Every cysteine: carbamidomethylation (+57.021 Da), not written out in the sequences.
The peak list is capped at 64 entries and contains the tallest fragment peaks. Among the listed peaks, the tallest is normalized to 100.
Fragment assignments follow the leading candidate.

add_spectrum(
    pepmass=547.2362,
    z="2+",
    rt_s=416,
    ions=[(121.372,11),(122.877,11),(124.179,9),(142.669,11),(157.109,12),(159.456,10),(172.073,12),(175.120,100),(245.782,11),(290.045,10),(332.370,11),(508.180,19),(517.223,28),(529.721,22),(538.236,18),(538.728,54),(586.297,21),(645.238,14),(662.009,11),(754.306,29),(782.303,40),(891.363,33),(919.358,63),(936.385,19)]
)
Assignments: y1 175.12 | b9 919.36 | precursor-NH3²⁺ 538.73 | b8 782.30 | a9 891.36 | a8 754.31 | y4 586.30 | b6 508.18 | precursor-H2O²⁺ 538.24 | b7 645.24 | y1-H2O 157.11 | b2 172.07
Match: GNAGGEHHHR + a sodium ion in place of a proton (+21.982 Da) (site open)
Estimated probability: 0.90
Source protein: Large ribosomal subunit protein uL15 (LOC113508582, A0A7E5X521) | Neutral mass: 1092.458 Da

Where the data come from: Source species: Trichoplusia ni. Sample conditions: strain: High Five cells; material: purified recombinant human UBR4/KCMF1/CALM1 complex with copurified insect proteins; extract: HisTrap affinity and size-exclusion purification. Enzyme: trypsin. Mass spectrometer Orbitrap Exploris 480, fragmentation HCD.